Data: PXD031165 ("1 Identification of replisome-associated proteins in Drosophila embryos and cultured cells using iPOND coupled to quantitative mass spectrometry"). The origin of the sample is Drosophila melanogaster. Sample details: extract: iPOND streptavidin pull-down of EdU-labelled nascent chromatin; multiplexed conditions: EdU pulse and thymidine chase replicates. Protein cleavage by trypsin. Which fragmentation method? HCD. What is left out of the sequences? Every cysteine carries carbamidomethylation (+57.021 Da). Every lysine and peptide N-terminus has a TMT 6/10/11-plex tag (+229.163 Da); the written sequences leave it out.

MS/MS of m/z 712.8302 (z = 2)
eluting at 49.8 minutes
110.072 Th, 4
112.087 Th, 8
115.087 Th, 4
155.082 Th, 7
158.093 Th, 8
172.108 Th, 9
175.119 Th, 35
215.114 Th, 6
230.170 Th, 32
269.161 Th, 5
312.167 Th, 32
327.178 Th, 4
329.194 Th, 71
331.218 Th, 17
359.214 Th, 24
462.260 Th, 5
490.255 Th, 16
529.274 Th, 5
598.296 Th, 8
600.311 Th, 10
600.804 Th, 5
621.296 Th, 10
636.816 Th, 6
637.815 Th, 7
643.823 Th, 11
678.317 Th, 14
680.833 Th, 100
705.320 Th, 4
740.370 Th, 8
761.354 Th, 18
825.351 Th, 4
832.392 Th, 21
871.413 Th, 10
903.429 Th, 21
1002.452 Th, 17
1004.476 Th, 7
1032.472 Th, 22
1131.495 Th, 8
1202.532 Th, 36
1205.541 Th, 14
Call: EMMGM(+15.99)AAEPGR (very high, 99%)
Mods: oxidation on M5 | Elemental formula: C54[13C]4H98N15[15N]O19S3 | Precursor mass error: -0.2 ppm | Matched intensity: 79% | Protein: Mitochondrial-processing peptidase subunit alpha (Mppa, Q7K3W2) | Residues: 441-451
Fragment annotation: 112.087 imm. R-NH3, 158.093 y1-NH3, 175.119 y1, 215.114 y2-NH3, 230.170 tag ion, 312.167 y3-NH3, 329.194 y3, 331.218 a1, 359.214 b1, 462.260 a2, 490.255 b2, 529.274 y5, 600.311 y6, 621.296 b3, 678.317 b4, 680.833 precursor-CH4SO^2, 740.370 y8-CH4SO, 761.354 b5-CH4SO, 825.351 b5, 832.392 b6-CH4SO, 871.413 y9-CH4SO, 903.429 b7-CH4SO, 1002.452 y10-CH4SO, 1032.472 b8-CH4SO